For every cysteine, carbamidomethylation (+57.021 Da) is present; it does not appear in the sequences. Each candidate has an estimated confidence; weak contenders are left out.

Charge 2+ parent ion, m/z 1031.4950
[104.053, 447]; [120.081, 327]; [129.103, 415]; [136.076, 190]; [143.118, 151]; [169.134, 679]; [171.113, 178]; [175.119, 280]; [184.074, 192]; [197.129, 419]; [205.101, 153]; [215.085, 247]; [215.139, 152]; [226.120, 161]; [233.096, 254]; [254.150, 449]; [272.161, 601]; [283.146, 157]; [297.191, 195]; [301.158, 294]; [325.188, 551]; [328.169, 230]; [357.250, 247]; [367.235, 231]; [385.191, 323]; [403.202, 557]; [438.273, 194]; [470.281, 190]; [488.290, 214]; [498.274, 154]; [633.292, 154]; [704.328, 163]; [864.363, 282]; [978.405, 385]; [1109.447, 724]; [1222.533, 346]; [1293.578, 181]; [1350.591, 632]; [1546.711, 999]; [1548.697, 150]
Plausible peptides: no peptide assigned
Precursor neutral mass: 2060.975 Da

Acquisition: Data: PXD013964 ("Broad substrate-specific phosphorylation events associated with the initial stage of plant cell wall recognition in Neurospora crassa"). Organism(s): Neurospora crassa. Recorded for this sample: strain: FGSC 2489; genotype: wild type; medium: Vogel's salts, pre-grown on 2% sucrose; treatment: D-galacturonic acid + L-rhamnose; dose: 1 mM each; time: 2 minute. The digest was prepared with trypsin. Analysis was carried out on Q Exactive.